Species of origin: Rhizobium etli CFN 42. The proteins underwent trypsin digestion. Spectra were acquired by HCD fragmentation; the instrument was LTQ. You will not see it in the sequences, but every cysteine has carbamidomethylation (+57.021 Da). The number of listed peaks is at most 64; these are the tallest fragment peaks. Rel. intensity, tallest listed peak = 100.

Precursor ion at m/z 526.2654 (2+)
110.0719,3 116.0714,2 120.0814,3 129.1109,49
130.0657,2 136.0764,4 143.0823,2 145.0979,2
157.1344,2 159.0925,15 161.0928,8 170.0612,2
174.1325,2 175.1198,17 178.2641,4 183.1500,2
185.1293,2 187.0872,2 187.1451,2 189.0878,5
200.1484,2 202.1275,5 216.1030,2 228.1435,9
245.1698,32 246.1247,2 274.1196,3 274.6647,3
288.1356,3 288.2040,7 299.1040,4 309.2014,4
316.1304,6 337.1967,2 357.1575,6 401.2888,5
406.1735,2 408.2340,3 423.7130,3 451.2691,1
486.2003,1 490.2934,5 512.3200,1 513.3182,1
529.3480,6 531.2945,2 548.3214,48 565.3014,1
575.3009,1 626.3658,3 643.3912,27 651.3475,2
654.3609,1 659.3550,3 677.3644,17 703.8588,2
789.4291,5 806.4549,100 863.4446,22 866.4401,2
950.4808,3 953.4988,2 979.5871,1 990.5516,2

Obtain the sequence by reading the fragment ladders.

For precursor m/z 526.2654 and charge 2+: neutral mass 1050.516 Da.

y ions in order from the C-terminus, measured from water plus a proton (19.018):
y1 175.1198: +156.1020 = R
y3 451.2691: +276.1493 = maybe L/I + Y; order not shown
y4 548.3214: +97.0523 = P
y5 677.3644: +129.0430 = E
y6 863.4446: +186.0802 = W
y7 950.4808: +87.0362 = S
Spacing between the final y ion and MH+: 101.04 = T

Partial sequence: TSWEP[276.1493]R.

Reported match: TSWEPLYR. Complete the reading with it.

LY accounts for the 276.1493 gap (calc. 276.147).
Peptide mass: 1050.513 Da (calculated).

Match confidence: high, 98%
Marked peaks:
  548.3214 y4
  863.4446 y6
  677.3644 y5
  175.1198 y1
  159.0925 W immonium
  161.0928 a2
  357.1575 b3-H2O
  189.0878 b2
  136.0764 Y immonium
  950.4808 y7
  274.6647 y4++
  659.3550 y5-H2O
  423.7130 y6-NH3++
  531.2945 y4-NH3
  451.2691 y3
  486.2003 b4-H2O